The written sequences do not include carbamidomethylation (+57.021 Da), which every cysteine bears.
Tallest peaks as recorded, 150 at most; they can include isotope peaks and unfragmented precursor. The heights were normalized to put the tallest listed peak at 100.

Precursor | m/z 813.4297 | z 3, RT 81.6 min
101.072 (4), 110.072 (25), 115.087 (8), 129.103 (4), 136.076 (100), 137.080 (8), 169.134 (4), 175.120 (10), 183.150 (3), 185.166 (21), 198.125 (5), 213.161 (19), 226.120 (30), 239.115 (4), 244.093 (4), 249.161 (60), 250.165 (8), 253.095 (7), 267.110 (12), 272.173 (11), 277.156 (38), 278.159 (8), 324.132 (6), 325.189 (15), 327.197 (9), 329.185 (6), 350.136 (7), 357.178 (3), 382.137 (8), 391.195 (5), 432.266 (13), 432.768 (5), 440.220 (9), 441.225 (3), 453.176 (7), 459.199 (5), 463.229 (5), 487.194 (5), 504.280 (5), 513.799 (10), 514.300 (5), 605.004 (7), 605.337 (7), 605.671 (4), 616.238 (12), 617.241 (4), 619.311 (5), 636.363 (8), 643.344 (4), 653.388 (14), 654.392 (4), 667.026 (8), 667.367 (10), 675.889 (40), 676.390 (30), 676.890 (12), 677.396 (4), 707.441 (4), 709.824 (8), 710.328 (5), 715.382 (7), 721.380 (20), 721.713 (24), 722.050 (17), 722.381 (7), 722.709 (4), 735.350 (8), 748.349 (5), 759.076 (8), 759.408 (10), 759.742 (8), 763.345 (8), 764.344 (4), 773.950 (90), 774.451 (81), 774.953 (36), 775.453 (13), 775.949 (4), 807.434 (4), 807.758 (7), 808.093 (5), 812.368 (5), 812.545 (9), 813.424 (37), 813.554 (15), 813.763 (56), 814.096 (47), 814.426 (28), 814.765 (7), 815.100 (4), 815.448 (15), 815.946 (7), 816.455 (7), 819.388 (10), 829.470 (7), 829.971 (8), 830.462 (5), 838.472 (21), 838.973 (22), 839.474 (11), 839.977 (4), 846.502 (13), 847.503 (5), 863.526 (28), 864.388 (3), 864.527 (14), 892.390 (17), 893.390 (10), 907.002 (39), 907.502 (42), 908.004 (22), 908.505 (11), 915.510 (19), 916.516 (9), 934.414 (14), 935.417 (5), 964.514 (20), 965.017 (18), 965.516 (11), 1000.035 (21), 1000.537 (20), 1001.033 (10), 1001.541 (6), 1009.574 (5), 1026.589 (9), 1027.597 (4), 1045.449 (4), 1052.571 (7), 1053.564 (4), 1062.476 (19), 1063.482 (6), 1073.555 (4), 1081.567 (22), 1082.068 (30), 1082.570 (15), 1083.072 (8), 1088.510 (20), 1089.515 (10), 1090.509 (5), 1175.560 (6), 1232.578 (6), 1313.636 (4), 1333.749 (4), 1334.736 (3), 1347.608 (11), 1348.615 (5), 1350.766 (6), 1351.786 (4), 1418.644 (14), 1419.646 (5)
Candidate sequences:
1. YLYADHEPVPQVYPLPQRPR | 99%
PTMs: none | Formula: C114H168N30O30 | Monoisotopic mass: 2437.2543 Da | Precursor mass error: +5.3 ppm | Explained intensity: 79% | Backbone bonds with an ion: 13 of 19 | Source protein: NADH-ubiquinone oxidoreductase 9.5 kDa subunit (CAALFM_C403400WA, A0A1D8PLS9) | Residues: 54-73 | Species: Candida albicans | Neutral mass: 2437.267 Da
Explained peaks:
* 136.076 = imm(Y)
* 773.950 = y13 2+
* 774.451 = y13 2+ M+1
* 249.161 = a2
* 813.763 = precursor 3+ M+1
* 814.096 = precursor 3+ M+2
* 907.502 = y15 2+ M+1
* 675.889 = y11 2+
* 907.002 = y15 2+
* 277.156 = b2
* 813.424 = precursor 3+
* 774.953 = y13 2+ M+2
* 226.120 = PQ internal
* 676.390 = y11 2+ M+1
* 1082.068 = y18 2+ M+1
* 863.526 = y7
* 814.426 = precursor 3+ M+3
* 110.072 = imm(H)
* 721.713 = y18 3+ M+1
* 908.004 = y15 2+ M+2
* 1081.567 = y18 2+
* 838.973 = y14 2+ M+1
* 1000.035 = y17 2+
* 838.472 = y14 2+
* 1088.510 = b9
* 1000.537 = y17 2+ M+1
* 964.514 = y16 2+
* 721.380 = y18 3+
* 965.017 = y16 2+ M+1
* 892.390 = b7
* 722.050 = y18 3+ M+2
* 1082.570 = y18 2+ M+2
* 325.189 = VPQ internal
* 653.388 = y5
* 864.527 = y7 M+1
* 846.502 = y7-NH3
* 432.266 = y7 2+
* 775.453 = y13 2+ M+3
* 676.890 = y11 2+ M+2
* 267.110 = HE internal
* 272.173 = y2
* 965.516 = y16 2+ M+2
* 839.474 = y14 2+ M+2
* 908.505 = y15 2+ M+3
* 513.799 = y8 2+
* 1001.033 = y17 2+ M+2
* 1089.515 = b9 M+1
* 759.408 = y19 3+ M+1
* 893.390 = b7 M+1
* 175.120 = y1
* 327.197 = y5 2+
* 440.220 = b3
* 1026.589 = y8
* 250.165 = a2 M+1
* 759.076 = y19 3+
* 829.971 = y14-H2O 2+ M+1
* 278.159 = b2 M+1
* 667.026 = y17 3+
* 763.345 = b6
* 1083.072 = y18 2+ M+3
* 735.350 = a6
* 759.742 = y19 3+ M+2
* 382.137 = DHE internal
* 636.363 = y5-NH3
* 137.080 = imm(Y) M+1
* 253.095 = DH internal
* 350.136 = YAD internal
* 453.176 = ADHE internal
* 722.381 = y18 3+ M+3
* 807.758 = precursor-NH3 3+
* 829.470 = y14-H2O 2+
* 1001.541 = y17 2+ M+3
* 324.132 = ADH internal
* 1350.766 = y11
* 847.503 = y7-NH3 M+1
* 432.768 = y7 2+ M+1
* 487.194 = YADH internal
* 514.300 = y8 2+ M+1
* 808.093 = precursor-NH3 3+ M+1
* 198.125 = PQ-CO internal
* 1090.509 = b9 M+2
* 463.229 = HEPV internal
* 839.977 = y14 2+ M+3
* 677.396 = y11 2+ M+3
* 1333.749 = y11-NH3
* 1027.597 = y8 M+1
* 101.072 = imm(Q)
* 654.392 = y5 M+1
* 239.115 = HE-CO internal
* 764.344 = b6 M+1
* 441.225 = b3 M+1
* 864.388 = a7

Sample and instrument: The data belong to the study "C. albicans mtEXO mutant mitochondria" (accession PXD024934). Sampled organism(s): Candida albicans. The sample: material: isolated mitochondria; extract: FASP trypsin digest. Peptides were generated by digestion with trypsin. Data were collected with HCD fragmentation on LTQ Orbitrap Elite.